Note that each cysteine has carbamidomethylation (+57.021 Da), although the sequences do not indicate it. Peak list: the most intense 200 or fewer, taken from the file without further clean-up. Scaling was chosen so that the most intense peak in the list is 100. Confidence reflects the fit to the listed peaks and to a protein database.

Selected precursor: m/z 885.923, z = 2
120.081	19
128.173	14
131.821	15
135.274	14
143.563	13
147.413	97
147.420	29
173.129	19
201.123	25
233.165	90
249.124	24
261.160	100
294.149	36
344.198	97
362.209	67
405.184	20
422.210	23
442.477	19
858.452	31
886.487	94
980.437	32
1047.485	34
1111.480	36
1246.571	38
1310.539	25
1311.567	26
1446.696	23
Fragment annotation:
m/z 294.149: y2
m/z 422.210: y3
m/z 980.437: y8
m/z 1111.480: y9
m/z 261.160: b2
m/z 362.209: b3
m/z 405.184: y3-NH3
m/z 1047.485: y9-CH4SO
m/z 1246.571: y11-CH4SO
m/z 1446.696: y13-CH4SO
m/z 344.198: b3-H2O
m/z 233.165: a2
m/z 173.129: internal TV-CO
m/z 201.123: internal TV
m/z 249.124: internal FT
m/z 120.081: F immonium
Best hit: IFTVAQMEDNSIQM(+15.99)K (fairly high)
PTMs: oxidation on M14; Calculated mass: 1769.8328 Da; Bonds covered: 6 of 14; Measured neutral mass: 1769.831 Da

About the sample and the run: The study covers Spodoptera frugiperda and Trichoplusia ni. Conditions of this sample: strain: High Five; material: cells; extract: tryptic peptides, high pH reversed-phase prefractionated; method: MaxQuant Andromeda peak list, HCD FTMS. Peptides were generated by digestion with trypsin. Note that fragments of known charge are reported as if singly charged.